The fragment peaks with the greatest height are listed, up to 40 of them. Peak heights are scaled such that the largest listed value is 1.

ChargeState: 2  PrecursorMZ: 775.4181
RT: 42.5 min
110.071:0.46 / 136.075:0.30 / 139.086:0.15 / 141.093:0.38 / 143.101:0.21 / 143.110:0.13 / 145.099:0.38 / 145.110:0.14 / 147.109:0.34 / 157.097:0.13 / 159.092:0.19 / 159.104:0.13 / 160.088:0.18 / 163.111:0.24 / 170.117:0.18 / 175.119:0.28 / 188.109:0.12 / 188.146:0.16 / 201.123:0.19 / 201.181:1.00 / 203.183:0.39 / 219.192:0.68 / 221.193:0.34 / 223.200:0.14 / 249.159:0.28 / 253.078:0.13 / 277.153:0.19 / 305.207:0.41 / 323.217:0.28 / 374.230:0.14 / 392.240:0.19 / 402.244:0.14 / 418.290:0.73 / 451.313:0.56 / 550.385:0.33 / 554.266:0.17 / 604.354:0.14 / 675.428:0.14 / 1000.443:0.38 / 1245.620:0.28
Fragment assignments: y1 451.313, y2 550.385, b1 392.240, b5 1000.443, imm(W) 159.092
Best match: (+304.21)-SC(+57.02)WFDVK(+304.21), highly likely
Formula: C57[13C]14H108N16[15N]2O18S; Calculated monoisotopic mass: 1548.8220 Da; Matched intensity: 15%; Bond coverage: 3 of 6; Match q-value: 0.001; Precursor neutral mass: 1548.822 Da; Stretches of unproven order: C2-D5

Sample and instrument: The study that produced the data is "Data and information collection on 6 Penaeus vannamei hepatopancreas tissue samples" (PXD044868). The sample material stems from Penaeus vannamei. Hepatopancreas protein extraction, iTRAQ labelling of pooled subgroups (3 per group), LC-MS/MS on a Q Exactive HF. Experimental condition: material: hepatopancreas; treatment: white spot syndrome virus infection; time: 12 h post infection. The digest was prepared with trypsin. The mass spectrometer was Q Exactive HF.